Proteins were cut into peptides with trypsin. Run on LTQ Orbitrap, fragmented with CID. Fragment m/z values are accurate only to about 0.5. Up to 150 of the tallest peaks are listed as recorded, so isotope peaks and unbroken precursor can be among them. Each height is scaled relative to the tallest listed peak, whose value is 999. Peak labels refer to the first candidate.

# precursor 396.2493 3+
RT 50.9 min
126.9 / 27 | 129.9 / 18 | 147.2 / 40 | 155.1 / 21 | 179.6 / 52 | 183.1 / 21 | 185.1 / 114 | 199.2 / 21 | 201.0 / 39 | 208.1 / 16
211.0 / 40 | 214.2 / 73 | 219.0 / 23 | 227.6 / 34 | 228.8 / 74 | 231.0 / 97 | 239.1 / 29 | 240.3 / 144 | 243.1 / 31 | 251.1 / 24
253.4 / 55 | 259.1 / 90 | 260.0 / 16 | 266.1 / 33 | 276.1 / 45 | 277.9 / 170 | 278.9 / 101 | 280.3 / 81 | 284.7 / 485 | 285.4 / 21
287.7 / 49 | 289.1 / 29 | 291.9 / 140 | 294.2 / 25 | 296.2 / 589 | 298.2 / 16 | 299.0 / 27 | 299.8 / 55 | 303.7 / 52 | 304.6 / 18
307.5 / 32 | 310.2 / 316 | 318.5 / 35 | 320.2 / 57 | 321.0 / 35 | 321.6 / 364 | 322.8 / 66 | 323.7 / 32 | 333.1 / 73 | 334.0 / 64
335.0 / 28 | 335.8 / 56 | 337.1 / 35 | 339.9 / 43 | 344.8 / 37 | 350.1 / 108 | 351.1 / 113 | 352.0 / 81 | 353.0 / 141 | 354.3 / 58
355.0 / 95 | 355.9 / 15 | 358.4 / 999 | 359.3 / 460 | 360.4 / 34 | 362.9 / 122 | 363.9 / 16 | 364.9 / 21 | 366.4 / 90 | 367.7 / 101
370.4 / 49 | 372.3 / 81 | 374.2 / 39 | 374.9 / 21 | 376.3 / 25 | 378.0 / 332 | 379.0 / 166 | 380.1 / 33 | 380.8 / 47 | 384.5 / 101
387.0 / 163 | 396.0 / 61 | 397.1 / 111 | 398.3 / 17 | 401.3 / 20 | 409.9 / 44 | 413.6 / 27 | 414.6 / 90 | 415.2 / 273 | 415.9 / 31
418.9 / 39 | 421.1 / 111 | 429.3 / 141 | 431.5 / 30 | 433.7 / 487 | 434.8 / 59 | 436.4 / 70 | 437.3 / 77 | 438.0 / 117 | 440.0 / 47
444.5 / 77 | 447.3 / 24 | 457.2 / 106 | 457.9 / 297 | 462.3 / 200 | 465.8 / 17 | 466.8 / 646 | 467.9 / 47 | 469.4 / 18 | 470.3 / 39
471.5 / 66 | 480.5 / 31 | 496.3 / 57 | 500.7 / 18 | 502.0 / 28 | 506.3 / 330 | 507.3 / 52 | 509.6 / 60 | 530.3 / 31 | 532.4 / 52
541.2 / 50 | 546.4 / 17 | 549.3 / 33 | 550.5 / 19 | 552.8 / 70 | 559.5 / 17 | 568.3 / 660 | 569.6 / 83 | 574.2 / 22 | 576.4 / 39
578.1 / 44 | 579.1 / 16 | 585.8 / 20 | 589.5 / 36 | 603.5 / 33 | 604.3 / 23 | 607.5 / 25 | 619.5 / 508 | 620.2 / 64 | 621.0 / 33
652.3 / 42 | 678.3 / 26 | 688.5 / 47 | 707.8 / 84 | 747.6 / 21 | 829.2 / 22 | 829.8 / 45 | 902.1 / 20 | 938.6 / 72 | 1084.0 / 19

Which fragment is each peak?
147.2 -> y1+ | 185.1 -> b2+ | 284.7 -> y5++ | 310.2 -> b6++ | 358.4 -> y3+ | 415.2 -> b8++ | 433.7 -> y8++ | 506.3 -> b5+ | 507.3 -> b5+ 13C | 568.3 -> y5+ | 619.5 -> b6+

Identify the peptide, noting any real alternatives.
IAHAILPIPNK (confidence 99%)